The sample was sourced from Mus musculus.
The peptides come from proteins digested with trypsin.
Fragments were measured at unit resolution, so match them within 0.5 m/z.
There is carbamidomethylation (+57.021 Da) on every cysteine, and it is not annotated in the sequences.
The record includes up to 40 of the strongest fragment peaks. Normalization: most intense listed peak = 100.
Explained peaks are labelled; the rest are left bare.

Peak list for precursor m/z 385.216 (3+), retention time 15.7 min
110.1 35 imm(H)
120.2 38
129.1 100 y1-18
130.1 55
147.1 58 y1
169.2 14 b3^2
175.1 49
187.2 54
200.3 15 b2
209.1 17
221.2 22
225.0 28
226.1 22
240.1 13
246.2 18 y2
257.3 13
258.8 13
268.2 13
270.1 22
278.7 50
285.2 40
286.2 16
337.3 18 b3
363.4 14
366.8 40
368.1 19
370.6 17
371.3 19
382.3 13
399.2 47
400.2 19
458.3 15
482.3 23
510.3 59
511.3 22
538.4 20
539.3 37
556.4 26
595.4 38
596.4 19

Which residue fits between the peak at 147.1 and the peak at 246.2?
A residue mass of 99.1, that of valine (V), matches the observed gap of 99.1.

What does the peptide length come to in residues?
The peptide is 10 residues long.

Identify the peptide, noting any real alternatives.
KAHQLQSDVK (prob. 95%)